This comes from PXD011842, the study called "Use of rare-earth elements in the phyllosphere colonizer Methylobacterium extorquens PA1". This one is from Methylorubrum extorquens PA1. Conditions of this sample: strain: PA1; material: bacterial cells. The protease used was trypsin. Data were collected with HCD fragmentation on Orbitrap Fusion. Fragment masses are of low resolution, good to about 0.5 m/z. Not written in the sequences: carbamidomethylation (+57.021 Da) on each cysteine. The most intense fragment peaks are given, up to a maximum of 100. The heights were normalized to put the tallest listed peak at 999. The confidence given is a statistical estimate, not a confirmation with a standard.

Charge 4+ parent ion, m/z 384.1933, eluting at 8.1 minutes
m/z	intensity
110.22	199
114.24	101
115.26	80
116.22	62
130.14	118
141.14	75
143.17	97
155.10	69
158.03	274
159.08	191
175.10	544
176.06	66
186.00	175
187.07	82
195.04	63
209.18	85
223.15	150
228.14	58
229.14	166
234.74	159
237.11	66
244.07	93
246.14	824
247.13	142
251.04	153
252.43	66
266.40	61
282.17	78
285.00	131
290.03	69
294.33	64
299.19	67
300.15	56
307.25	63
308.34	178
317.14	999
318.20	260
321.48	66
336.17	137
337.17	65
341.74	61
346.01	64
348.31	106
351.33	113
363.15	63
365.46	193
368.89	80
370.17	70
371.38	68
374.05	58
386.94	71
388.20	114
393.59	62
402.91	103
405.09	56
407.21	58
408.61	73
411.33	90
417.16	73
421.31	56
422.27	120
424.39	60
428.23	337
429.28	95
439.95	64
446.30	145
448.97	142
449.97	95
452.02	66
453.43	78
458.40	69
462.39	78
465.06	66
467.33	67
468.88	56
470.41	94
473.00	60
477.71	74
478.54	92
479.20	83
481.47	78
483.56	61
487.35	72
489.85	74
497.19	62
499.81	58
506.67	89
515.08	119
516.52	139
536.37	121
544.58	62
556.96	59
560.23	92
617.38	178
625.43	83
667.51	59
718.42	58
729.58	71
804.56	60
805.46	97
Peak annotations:
  317.14 y(3)
  246.14 y(2)
  175.10 y(1)
  428.23 y(4)-18
  158.03 a(2) or y(1)-17
  110.22 immonium H
  617.38 y(7)
  186.00 b(2)
  229.14 y(2)-17
  446.30 y(4)
  516.52 b(11)^2+
  285.00 b(3)
  422.27 b(4)
  805.46 y(9)
  429.28 y(4)-18 iso1
  560.23 y(6)
  625.43 y(13)^2+
  718.42 y(8)
Best hit: NAVHIGHSTGGGEAAR 0.99
Molecular formula: C62H100N24O22; Theoretical neutral mass: 1532.7444 Da; Explained intensity: 40%; Precursor neutral mass: 1532.744 Da; Order not fixed by the main ion series: N1-A2, I5-H7